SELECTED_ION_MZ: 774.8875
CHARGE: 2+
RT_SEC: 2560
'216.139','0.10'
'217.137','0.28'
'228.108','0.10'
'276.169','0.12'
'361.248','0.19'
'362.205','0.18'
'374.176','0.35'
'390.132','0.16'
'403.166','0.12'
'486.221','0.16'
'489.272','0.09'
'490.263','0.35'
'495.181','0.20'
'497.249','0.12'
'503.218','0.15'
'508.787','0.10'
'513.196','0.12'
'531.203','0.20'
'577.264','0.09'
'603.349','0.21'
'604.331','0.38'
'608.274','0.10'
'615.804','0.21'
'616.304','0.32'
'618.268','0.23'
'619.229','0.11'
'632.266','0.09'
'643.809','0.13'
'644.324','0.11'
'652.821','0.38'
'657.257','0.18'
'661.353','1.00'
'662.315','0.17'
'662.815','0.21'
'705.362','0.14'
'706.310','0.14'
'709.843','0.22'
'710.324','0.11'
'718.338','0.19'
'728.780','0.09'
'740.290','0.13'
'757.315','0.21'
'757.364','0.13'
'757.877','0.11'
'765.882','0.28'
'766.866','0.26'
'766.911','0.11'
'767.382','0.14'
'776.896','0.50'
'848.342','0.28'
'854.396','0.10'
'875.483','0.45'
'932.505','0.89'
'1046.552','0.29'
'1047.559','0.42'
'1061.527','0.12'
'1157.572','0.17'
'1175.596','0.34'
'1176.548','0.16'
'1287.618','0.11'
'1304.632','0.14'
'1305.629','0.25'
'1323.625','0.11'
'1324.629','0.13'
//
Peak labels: {"y6": 661.353, "y9": 932.505, "y8": 875.483, "y12 2+": 652.821, "y5": 604.331, "b3": 374.176, "y11": 1175.596, "y10": 1046.552, "a2": 217.137, "p-H2O 2+": 765.882, "b7-H2O": 757.315, "y13 2+": 718.338, "y3": 361.248, "b6-NH3": 657.257, "y11-H2O": 1157.572, "int. MEE": 390.132, "b4": 503.218, "y12": 1304.632, "y12-H2O 2+": 643.809, "y6-NH3": 644.324, "y12-NH3": 1287.618}
Peptide call: LMEENGTLGNELTK
Assignment confidence: 99%
Lower-ranked matches: none found
Monoisotopic mass: 1547.7501 Da
Bond coverage: 9 of 13
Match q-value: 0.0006

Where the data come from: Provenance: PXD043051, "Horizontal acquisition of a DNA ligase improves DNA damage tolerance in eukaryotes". Sample from Adineta vaga. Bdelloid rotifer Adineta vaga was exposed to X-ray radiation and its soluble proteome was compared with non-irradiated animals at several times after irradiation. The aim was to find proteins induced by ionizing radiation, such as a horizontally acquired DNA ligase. Experimental condition: material: whole animal soluble protein extract. Cleaved with trypsin. Spectra from timsTOF Pro.